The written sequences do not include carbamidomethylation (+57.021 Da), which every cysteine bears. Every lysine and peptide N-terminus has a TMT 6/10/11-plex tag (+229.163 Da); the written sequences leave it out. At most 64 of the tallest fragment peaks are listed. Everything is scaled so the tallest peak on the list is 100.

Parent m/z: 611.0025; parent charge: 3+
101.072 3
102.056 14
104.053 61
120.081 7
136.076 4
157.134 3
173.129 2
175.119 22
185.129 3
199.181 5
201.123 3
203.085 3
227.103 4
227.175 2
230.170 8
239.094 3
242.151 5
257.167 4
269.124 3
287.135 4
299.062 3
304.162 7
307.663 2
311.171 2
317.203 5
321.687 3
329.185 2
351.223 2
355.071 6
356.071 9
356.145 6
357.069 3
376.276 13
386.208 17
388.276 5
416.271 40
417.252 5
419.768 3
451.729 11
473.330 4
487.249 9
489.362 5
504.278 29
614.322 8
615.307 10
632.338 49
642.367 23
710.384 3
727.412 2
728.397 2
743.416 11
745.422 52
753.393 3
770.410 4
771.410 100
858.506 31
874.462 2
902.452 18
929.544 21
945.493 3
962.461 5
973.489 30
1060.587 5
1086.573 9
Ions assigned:
- imm Q, 101.072
- imm E, 102.056
- imm M, 104.053
- internal AL-CO, 157.134
- internal SL-CO, 173.129
- y(1), 175.119
- internal AL, 185.129
- internal LL-CO, 199.181
- internal SL, 201.123
- internal MA, 203.085
- internal PE, 227.103
- internal LL, 227.175
- whole tag, 230.170
- internal LQ, 242.151
- y(2)-NH3, 287.135
- y(2), 304.162
- y(5)-H2O++, 307.663
- internal LQS-H2O, 311.171
- b(1), 317.203
- internal LQS, 329.185
- internal PEE, 356.145
- a(2), 388.276
- b(2), 416.271
- y(4)-NH3, 487.249
- y(4), 504.278
- y(5)-H2O, 614.322
- y(5)-NH3, 615.307
- y(5), 632.338
- b(4), 642.367
- y(6)-H2O, 727.412
- y(6)-NH3, 728.397
- a(5), 743.416
- y(6), 745.422
- b(5)-H2O, 753.393
- b(5), 771.410
- y(7), 858.506
- a(6), 874.462
- b(6), 902.452
- y(8), 929.544
- a(7), 945.493
- b(7), 973.489
- y(9), 1060.587
- b(8), 1086.573
Ranking:
1. SVPEEMALLQSLER - 99%
Molecular formula: C76[13C]4H136N19[15N]O26S
Monoisotopic mass: 1829.9760 Da
Source protein: Leucine rich repeat containing 40 (Lrrc40, A0A8I6GL58)
Taxon: Rattus norvegicus
Measured neutral mass: 1829.986 Da

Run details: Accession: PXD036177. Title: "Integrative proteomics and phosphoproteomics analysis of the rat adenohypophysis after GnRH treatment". Material from Rattus norvegicus was analysed. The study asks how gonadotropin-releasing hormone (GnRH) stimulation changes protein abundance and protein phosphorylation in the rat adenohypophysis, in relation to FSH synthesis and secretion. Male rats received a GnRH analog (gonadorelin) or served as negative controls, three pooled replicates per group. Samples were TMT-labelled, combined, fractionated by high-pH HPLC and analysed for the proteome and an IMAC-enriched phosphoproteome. Experimental condition: material: adenohypophysis; multiplexed conditions: negative control and GnRH (gonadorelin) treated. Peptides were generated by digestion with trypsin. Spectra were acquired by HCD fragmentation; the instrument was Q Exactive HF.